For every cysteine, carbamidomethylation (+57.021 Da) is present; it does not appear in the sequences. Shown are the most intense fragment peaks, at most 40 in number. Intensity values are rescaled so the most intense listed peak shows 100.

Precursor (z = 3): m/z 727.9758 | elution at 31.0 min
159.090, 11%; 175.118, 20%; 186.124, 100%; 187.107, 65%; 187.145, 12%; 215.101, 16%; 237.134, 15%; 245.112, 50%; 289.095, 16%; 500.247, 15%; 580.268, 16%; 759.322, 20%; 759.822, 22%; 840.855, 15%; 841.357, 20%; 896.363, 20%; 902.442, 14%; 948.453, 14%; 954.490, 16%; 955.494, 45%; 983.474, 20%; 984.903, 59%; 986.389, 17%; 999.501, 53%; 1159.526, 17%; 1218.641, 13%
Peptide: NVCQYNEDCPPNKLCDR
Reliability: 90%
Precursor error: +0.8 ppm
Precursor neutral mass: 2180.906 Da
Order not fixed by the main ion series: N1-V2, C3-Q4, N6-D8, P11-D16
Annotation: 186.124: a(2), 984.903: y(15)^2, 999.501: y(8), 759.822: y(12)^2 13C, 175.118: y(1), 759.322: y(12)^2, 896.363: y(14)-NH3^2, 841.357: y(13)^2 13C, 1159.526: y(9), 289.095: internal CQ, 580.268: y(9)^2, 840.855: y(13)^2, 500.247: y(8)^2, 902.442: y(7)

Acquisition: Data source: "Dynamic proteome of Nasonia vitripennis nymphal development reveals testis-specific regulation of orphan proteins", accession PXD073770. Species sampled: Nasonia vitripennis. Proteolytic enzyme: trypsin. Measurements were performed with Q Exactive HF as the instrument.